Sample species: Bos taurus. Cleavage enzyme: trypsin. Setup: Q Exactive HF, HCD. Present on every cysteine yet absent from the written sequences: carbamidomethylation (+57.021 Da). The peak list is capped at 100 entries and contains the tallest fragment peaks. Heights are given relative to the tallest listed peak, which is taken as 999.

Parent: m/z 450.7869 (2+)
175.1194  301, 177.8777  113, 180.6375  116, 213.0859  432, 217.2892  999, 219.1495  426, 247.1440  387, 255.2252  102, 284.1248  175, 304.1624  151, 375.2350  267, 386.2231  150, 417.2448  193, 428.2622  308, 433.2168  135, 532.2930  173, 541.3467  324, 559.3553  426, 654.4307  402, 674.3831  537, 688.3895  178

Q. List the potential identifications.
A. VFLLGVPR - high, 99%

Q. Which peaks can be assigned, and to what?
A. 219.1495 is a2 | 654.4307 is y6 | 247.1440 is b2 | 541.3467 is y5 | 428.2622 is y4 | 175.1194 is y1

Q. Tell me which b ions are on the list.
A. b2.

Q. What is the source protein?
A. UDP-GlcNAc:betaGal beta-1,3-N-acetylglucosaminyltransferase 9 (B3GNT9, Q17QZ8), residues 153 to 160.